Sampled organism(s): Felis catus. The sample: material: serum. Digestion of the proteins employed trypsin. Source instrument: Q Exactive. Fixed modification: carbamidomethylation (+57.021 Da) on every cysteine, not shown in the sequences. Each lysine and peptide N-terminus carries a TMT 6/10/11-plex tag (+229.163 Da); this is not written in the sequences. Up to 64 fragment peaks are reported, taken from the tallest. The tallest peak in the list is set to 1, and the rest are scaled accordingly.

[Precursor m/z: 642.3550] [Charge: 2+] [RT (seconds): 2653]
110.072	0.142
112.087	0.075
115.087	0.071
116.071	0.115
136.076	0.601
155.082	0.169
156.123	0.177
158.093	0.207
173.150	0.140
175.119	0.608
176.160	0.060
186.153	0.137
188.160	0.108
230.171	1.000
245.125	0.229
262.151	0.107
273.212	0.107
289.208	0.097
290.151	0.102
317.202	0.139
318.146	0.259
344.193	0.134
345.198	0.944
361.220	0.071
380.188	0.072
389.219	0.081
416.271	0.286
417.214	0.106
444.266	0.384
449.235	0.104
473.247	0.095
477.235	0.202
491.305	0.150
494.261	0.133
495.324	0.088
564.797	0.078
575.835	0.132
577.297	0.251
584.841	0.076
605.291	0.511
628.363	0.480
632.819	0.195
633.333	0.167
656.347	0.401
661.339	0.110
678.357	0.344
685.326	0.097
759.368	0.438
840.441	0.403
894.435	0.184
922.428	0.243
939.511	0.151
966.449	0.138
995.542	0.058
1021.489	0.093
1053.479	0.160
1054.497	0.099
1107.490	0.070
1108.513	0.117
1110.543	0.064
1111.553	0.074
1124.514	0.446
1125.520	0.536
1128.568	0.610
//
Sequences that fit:
1. DVPDHKD - strong, 95%
Mods: only the fixed ones | Molecular formula: C50[13C]8H92N12[15N]2O18 | Precursor mass error: +2.4 ppm | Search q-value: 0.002 | From protein: Complement C3 (C3, A0ABI8ASK7) | Protein positions: 1363-1369 | Observed mass: 1282.695 Da | Cleavage: one end was not made by the enzyme | Order taken from the database: P3-D4
Assigned peaks: 491.305 [y2], 628.363 [y3], 840.441 [y5], 939.511 [y6], 345.198 [b1], 444.266 [b2], 656.347 [b4], 575.835 [b6^2], 317.202 [a1], 416.271 [a2], 110.072 [imm(H)], 230.171 [cleaved tag]